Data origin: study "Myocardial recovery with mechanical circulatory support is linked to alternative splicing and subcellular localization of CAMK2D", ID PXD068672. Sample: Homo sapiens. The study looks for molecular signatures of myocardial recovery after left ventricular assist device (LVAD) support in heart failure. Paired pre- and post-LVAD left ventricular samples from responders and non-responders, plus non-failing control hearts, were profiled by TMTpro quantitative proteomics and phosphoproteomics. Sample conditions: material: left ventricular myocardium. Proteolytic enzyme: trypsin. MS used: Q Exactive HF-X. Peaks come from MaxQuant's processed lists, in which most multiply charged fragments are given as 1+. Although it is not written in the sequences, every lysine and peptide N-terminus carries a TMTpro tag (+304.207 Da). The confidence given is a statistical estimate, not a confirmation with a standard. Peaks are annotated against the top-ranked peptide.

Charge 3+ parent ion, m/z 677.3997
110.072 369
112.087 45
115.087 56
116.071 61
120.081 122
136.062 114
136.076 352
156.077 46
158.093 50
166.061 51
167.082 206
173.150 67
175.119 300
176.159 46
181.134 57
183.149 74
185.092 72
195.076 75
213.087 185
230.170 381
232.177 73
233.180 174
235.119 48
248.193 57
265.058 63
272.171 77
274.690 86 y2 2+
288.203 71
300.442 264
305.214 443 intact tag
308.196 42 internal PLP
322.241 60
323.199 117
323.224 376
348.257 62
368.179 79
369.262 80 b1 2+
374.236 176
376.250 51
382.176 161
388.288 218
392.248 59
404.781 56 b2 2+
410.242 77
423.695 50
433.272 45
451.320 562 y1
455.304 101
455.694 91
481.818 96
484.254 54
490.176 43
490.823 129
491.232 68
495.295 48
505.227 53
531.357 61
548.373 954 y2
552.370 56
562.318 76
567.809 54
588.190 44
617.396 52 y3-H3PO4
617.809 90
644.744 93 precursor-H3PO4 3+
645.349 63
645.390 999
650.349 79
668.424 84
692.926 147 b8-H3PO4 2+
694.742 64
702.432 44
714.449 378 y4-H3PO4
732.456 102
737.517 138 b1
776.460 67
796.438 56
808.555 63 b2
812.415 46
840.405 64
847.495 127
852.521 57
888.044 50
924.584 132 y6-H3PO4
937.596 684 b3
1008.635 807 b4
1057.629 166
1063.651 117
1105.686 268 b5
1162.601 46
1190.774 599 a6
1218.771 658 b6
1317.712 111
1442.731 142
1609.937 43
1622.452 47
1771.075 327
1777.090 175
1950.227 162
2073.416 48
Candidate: KAEAPLPS[Phospho]PK (confidence 99%)
Precursor error: -1.1 ppm; Matched intensity: 40%; Backbone bonds with an ion: 8 of 9; From protein: Neuroblast differentiation-associated protein AHNAK (AHNAK, Q09666); Protein positions: 5103-5112; Cleavage: one end was not made by the enzyme; Order not fixed by the main ion series: P7-S8